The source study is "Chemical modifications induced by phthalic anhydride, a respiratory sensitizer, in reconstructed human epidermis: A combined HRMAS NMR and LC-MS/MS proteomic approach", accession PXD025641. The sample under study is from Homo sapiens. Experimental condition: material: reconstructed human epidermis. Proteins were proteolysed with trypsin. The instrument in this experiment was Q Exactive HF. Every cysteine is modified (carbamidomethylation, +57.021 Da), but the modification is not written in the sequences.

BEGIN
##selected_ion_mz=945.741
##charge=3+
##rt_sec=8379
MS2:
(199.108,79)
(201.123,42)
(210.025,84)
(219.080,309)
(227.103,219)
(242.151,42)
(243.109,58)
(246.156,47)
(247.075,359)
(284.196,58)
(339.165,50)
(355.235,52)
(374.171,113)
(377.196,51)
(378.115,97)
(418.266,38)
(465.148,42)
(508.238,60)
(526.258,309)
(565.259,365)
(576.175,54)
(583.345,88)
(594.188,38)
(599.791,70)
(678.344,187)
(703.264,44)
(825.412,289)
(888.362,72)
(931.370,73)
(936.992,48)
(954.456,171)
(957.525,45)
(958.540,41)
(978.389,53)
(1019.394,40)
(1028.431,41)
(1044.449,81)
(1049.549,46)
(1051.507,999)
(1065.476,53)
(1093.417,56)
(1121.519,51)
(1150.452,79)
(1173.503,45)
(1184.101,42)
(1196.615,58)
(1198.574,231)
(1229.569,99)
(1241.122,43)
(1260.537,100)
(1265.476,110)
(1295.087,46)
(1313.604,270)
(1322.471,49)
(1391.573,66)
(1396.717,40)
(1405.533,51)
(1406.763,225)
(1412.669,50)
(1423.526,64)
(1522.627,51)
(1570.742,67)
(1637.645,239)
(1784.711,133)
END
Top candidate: DMMSEIDRDGN(+0.98)GTVDFPEFLGMMAR (99%)
Modified residues: deamidation on N11 | Intensity explained: 73% | Protein match: Calmodulin-like protein 3 (CALML3, P27482) | Protein's organism: Homo sapiens
Marked peaks: {"internal PE-CO": 199.11, "internal TV": 201.12, "a2": 219.08, "internal PE": 227.10, "y2": 246.16, "b2": 247.08, "internal FPE": 374.17, "y3": 377.20, "b3": 378.12, "b4": 465.15, "y4": 508.24, "y9++": 526.26, "y5": 565.26, "b5-H2O": 576.18, "b5": 594.19, "y10++": 599.79, "y6": 678.34, "y7": 825.41, "y8": 954.46, "y9": 1051.51, "y20++": 1121.52, "b10": 1150.45, "y10": 1198.57, "b11": 1265.48, "y23++": 1295.09, "y11": 1313.60, "b13-H2O": 1405.53, "y12": 1412.67, "b14": 1522.63, "y14": 1570.74, "b15": 1637.65, "b16": 1784.71}